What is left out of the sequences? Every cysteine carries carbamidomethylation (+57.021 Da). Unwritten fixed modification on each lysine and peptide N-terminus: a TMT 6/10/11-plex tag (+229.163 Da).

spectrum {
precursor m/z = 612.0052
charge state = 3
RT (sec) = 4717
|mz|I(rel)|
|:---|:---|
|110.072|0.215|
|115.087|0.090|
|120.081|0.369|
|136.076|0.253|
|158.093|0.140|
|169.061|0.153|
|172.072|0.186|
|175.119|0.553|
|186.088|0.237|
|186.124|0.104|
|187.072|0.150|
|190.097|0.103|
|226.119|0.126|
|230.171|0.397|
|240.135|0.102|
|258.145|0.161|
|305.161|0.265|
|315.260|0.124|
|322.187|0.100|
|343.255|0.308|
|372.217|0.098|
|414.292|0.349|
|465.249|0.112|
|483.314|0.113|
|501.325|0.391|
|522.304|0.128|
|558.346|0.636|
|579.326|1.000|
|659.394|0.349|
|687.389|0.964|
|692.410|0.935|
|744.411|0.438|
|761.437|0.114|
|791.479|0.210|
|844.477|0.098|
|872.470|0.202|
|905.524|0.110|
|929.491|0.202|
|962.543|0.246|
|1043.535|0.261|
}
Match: LASGEGQGNVLGSIFR
Probability: 99%
Modified residues: only the fixed ones
Chemical formula: C77[13C]4H133N22[15N]O25
Cleavages seen: 14 of 15
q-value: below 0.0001
Protein match: E3 SUMO-protein ligase RanBP2 (Nup358, A0A0B4K7J2)
Species: Drosophila melanogaster
Residues the ladder does not order: S13-I14
Ion assignments: immonium F = 120.081; y1-NH3 = 158.093; internal-GE-H2O = 169.061; internal-GN = 172.072; y1 = 175.119; internal-GQ = 186.088; internal-GE = 187.072; whole tag = 230.171; internal-LGS-H2O = 240.135; internal-LGS = 258.145; y2-NH3 = 305.161; a1 = 315.260; y2 = 322.187; b1 = 343.255; b2 = 414.292; b3-H2O = 483.314; b3 = 501.325; y4 = 522.304; b4 = 558.346; y5 = 579.326; a5 = 659.394; b5 = 687.389; y6 = 692.410; b6 = 744.411; y7 = 791.479; a7 = 844.477; b7 = 872.470; y8 = 905.524; b8 = 929.491; y9 = 962.543; b9 = 1043.535

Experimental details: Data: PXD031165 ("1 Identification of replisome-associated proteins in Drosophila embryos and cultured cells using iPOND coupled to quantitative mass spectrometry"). The biological material was derived from Drosophila melanogaster. Sample details: extract: iPOND streptavidin pull-down of EdU-labelled nascent chromatin; multiplexed conditions: EdU pulse and thymidine chase replicates. The digest was prepared with trypsin. Fragmentation mode: HCD.